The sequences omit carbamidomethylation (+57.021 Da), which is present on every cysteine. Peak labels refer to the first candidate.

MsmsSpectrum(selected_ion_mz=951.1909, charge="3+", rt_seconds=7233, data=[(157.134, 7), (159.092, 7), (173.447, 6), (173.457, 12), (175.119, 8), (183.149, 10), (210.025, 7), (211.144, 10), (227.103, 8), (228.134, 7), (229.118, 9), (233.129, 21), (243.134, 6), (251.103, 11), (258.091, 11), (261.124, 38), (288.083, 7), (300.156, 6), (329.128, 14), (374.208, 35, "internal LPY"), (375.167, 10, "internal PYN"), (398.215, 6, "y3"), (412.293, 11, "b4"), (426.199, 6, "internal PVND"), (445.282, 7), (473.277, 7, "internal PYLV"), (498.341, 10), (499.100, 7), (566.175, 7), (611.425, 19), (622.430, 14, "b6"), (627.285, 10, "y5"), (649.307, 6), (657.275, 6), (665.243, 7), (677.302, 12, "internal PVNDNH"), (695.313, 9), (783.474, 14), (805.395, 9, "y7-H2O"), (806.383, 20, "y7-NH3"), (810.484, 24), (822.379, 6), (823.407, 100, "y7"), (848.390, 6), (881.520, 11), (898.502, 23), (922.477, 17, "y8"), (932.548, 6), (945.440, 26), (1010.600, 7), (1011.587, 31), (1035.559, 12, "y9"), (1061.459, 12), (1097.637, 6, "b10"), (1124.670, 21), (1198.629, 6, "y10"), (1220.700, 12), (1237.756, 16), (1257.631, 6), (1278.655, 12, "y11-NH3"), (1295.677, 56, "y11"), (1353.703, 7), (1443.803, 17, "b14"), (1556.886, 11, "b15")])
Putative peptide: KLGLPLPYNTFGAAIPYLVPVNDNHK
Confidence: strong, 90%
PTMs: none
Elemental formula: C135H207N33O35
Precursor mass error: +2.7 ppm
Share of listed intensity explained: 42%
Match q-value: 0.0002

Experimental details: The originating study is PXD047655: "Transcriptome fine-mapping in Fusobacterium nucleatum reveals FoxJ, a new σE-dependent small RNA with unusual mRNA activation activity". The sample analysed here came from Fusobacterium nucleatum subsp. nucleatum ATCC 23726. Sample details: strain: ATCC 23726; material: cells; genome: NZ_CP028109.1. Proteolysis: trypsin. The measurements used Orbitrap Fusion as the mass spectrometer and HCD for fragmentation.